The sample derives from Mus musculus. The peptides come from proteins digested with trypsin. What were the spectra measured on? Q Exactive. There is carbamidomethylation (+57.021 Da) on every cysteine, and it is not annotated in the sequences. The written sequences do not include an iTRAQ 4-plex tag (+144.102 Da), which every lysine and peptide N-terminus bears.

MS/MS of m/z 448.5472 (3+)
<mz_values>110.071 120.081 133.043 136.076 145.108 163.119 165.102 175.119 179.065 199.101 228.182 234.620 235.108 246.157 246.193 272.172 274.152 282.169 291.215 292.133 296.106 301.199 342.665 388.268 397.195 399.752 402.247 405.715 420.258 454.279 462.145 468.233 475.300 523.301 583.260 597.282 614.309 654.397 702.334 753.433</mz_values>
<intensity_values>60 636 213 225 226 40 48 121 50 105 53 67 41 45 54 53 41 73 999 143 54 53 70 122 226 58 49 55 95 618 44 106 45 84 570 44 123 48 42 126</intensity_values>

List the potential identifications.
HN(deam)ADFCYK (confidence 99%)

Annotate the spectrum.
110.07 (imm H), 120.08 (imm F), 133.04 (imm C(cam)), 136.08 (imm Y), 145.11 (cleaved tag), 199.10 (b2++), 234.62 (b3++), 282.17 (b1), 291.22 (y1), 292.13 (b4++), 397.20 (b2), 454.28 (y2), 468.23 (b3), 583.26 (b4), 597.28 (y3-NH3), 614.31 (y3)

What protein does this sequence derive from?
Sorbitol dehydrogenase (Sord, Q64442), residues 135 to 142.